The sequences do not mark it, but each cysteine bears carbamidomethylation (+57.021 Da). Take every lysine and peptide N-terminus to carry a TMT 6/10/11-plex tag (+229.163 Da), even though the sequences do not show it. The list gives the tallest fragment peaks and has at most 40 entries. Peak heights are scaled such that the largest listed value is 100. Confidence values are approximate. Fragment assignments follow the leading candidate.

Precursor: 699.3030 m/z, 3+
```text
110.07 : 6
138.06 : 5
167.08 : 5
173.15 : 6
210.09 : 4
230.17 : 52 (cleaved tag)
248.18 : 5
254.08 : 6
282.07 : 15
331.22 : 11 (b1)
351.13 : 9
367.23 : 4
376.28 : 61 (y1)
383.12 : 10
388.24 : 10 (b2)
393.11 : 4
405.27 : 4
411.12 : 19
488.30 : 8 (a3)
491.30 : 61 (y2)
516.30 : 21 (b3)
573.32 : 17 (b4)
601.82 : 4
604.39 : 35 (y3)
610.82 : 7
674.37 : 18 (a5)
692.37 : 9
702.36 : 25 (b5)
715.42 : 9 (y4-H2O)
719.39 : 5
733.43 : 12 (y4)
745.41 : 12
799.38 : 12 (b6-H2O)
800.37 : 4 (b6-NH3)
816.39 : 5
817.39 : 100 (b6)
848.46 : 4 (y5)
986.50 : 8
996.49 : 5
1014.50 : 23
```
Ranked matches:
1. TGQGEDPS[+79.9663]S[+79.9663]DELDK - secure
Modified residues: phosphorylation on S8 and phosphorylation on S9
Monoisotopic mass: 2094.8801 Da
Precursor error: +3.4 ppm
Cleavages seen: 11 of 13
Protein's organism: Mus musculus
Neutral mass: 2094.887 Da
Order taken from the database: P7-S9

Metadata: The origin of the sample is Mus musculus. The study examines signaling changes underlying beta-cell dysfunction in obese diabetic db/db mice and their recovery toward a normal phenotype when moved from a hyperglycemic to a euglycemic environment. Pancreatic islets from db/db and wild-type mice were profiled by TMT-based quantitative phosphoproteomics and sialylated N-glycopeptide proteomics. Experimental condition: strain: C57BL/6J; material: pancreatic islets.